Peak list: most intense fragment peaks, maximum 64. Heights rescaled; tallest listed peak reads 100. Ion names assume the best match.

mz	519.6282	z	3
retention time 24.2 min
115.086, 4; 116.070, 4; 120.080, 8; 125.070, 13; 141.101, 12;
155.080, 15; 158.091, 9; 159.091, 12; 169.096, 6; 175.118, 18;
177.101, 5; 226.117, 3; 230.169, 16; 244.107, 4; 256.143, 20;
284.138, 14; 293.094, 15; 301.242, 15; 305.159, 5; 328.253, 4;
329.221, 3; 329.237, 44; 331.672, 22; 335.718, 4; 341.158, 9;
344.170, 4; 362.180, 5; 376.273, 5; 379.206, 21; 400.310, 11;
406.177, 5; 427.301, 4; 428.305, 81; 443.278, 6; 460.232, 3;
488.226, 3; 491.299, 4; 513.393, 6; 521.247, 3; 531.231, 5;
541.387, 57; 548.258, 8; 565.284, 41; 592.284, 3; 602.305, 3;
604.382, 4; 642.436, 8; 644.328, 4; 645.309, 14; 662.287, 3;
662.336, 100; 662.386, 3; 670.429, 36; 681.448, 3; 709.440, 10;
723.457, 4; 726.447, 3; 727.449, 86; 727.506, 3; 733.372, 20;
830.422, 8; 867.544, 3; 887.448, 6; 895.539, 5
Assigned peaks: 120.080 (imm. F), 141.101 (int PA-CO), 155.080 (int GP), 158.091 (y1-NH3+), 159.091 (imm. W), 169.096 (int PA), 175.118 (y1+), 226.117 (int GPA), 230.169 (cleaved tag), 244.107 (int WG), 256.143 (int PW-CO), 284.138 (int PW), 301.242 (a1+), 305.159 (y2-NH3+), 329.237 (b1+), 331.672 (y5++), 341.158 (int PWG), 362.180 (y3-NH3+), 379.206 (y3+), 400.310 (a2+), 428.305 (b2+), 488.226 (int PWGF), 513.393 (a3+), 541.387 (b3+), 548.258 (y4-NH3+), 565.284 (y4+), 642.436 (a4+), 645.309 (y5-NH3+), 662.336 (y5+), 670.429 (b4+), 709.440 (b5-H2O+), 727.449 (b5+), 733.372 (y6+), 830.422 (y7+), 867.544 (a7+), 887.448 (y8+), 895.539 (b7+)
First choice: [TMT6plex]-VVLEGPAPWGFR (99%)
Molecular formula: C72[13C]4H114N17[15N]O17
Monoisotopic mass: 1555.8714 Da
Error: -5.5 ppm
Share of listed intensity explained: 86%
Bond coverage: 10 of 11
Measured neutral mass: 1555.863 Da
Order not fixed by the main ion series: G10-F11

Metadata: Digestion of the proteins employed trypsin. Which fragmentation method? HCD.